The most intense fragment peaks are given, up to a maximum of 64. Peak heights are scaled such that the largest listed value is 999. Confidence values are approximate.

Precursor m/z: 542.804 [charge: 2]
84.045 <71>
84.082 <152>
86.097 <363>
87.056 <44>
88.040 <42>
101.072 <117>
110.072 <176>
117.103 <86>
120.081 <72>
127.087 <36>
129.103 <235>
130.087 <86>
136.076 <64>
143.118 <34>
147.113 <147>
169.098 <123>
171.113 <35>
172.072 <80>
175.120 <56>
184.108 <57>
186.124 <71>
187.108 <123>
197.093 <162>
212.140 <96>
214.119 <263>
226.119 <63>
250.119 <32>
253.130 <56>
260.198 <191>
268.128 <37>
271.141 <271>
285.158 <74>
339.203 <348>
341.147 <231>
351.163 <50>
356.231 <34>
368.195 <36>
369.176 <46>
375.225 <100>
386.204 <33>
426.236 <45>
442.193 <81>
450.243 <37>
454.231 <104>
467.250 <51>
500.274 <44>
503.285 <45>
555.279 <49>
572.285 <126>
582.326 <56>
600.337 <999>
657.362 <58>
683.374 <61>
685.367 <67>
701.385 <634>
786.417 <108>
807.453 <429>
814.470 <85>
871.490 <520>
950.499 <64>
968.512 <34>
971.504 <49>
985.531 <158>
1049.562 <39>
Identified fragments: imm. Q-NH3 = 84.045, imm. K-NH3 = 84.082, imm. L/I = 86.097, imm. N = 87.056, imm. D = 88.040, imm. Q = 101.072, y1-H2O = 129.103, y1-NH3 = 130.087, internal GL-CO = 143.118, y1 = 147.113, internal GL = 171.113, internal NG = 172.072, a2 = 186.124, b2-NH3 = 197.093, b2 = 214.119, internal PQ = 226.119, b3-H2O = 253.130, y2 = 260.198, b3 = 271.141, internal NGL = 285.158, internal PQD = 341.147, y3 = 375.225, internal NGLT = 386.204, internal TPQD = 442.193, internal PQDL = 454.231, y4 = 503.285, b6 = 582.326, y5 = 600.337, y6-H2O = 683.374, y6 = 701.385, y7 = 814.470, y8 = 871.490, y9-NH3 = 968.512, y9 = 985.531
Sequence: VNGLTPQDLK
Match probability: 99%
Elemental formula: C47H81N13O16; Monoisotopic mass: 1083.5924 Da; Source protein: Phosphoenolpyruvate carboxykinase (ATP) (pckA, A0A7H8UF46); Location: 3-12; Organism: Enterobacter cloacae; Order not shown by the fragments: none

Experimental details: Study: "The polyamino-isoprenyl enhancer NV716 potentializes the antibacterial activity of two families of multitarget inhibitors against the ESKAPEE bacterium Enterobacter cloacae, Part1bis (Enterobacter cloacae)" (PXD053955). The sample analysed here came from Enterobacter cloacae. Conditions of this sample: strain: ATCC 23355; material: cell lysate; extract: streptavidin enrichment of click-labelled proteins. Enzymatic digestion was performed using trypsin. Instrument | Q Exactive Plus. Note that fragments of known charge are reported as if singly charged.